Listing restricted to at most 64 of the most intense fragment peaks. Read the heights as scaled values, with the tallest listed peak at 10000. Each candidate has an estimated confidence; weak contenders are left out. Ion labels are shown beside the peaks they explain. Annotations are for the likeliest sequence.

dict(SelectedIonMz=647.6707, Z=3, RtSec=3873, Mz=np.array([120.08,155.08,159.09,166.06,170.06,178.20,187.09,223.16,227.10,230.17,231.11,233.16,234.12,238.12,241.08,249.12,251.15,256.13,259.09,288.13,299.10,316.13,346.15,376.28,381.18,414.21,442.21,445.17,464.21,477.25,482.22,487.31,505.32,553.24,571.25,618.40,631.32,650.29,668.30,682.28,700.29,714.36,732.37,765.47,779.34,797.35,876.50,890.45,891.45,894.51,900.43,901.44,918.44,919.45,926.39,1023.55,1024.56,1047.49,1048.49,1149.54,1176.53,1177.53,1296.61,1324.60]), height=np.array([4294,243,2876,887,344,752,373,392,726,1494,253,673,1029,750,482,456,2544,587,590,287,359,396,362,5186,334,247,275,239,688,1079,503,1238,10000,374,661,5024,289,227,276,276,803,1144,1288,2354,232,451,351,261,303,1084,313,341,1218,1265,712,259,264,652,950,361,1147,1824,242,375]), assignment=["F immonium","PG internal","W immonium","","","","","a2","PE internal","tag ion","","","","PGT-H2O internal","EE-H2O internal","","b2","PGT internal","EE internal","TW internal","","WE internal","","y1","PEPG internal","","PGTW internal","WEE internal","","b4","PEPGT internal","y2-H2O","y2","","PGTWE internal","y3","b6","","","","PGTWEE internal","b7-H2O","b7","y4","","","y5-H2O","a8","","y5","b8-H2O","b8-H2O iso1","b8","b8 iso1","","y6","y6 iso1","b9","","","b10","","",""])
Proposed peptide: IHPEPGTWEEFLEK[+229.1629] (prob. 99%)
Chemical formula: C88[13C]4H134N19[15N]O26
Monoisotopic mass: 1939.9883 Da
Mass error: +1.0 ppm
Intensity explained: 80%
Cleavages seen: 10 of 13
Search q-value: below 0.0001
Species: Mus musculus
Neutral mass: 1939.990 Da
Residues the ladder does not order: I1-H2, P3-E4, P5-G6

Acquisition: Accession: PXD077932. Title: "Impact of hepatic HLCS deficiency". The sample is from Mus musculus. The sample: run type: fraction series; material: liver; genotype: Hlcs floxed; time: 24 h fasted; tmt mix: eGFP-injected control and iCre-injected Hlcs liver knockout; fraction: 17. Proteins were proteolysed with trypsin. Data were collected with HCD fragmentation on Orbitrap Fusion Lumos.